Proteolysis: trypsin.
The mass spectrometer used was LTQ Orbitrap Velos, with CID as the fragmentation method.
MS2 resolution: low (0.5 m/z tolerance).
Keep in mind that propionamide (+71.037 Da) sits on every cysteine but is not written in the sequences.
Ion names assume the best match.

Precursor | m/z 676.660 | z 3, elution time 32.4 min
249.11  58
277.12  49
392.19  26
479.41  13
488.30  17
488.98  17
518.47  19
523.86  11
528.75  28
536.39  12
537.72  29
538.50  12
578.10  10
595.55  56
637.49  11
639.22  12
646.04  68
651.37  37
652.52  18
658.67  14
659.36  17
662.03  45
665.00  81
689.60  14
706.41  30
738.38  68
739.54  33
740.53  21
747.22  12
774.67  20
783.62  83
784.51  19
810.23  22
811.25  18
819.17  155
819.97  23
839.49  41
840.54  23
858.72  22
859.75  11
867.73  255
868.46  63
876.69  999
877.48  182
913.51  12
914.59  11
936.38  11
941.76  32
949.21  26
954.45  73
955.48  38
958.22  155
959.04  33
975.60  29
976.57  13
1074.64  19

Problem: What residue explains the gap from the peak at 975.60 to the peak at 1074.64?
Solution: The distance between the peaks is 99.04, which fits the residue mass of valine (V), 99.07.

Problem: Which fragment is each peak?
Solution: y5 = 651.37, y6 +S = 738.38, y7 +T = 839.49, y8 +D = 954.45, y12^2 = 662.03, y14^2 +SR = 783.62, y15^2 +A = 819.17, y16^2 +D = 876.69, y17^2 +Y = 958.22, b3 +IYD = 392.19, b6 +ASR = 706.41, b9 +PAT = 975.60, b10 +V = 1074.64, b11^2 +D = 595.55, b12^2 +T = 646.04, b17^2 = 941.76, a2 = 249.11, y16-H2O^2 or b16^2 = 867.73, y5 isotope = 652.52, y6 isotope = 739.54, y7 isotope = 840.54, y8 isotope = 955.48, b9 isotope = 976.57

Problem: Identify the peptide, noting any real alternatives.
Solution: IYDASRPATVDTSDQNFK
How sure: almost certain

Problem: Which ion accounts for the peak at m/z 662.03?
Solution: You are looking at y12^2 at m/z 662.03, which corresponds to the last 12 residues (PATVDTSDQNFK), charge 2+.

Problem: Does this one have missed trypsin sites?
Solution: None present.

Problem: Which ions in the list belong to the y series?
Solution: y5, y6, y7, y8, y12, y14, y15, y16 and y17.

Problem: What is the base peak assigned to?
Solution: The signal at m/z 876.69 corresponds to y16^2, namely the last 16 residues (DASRPATVDTSDQNFK), charge 2+.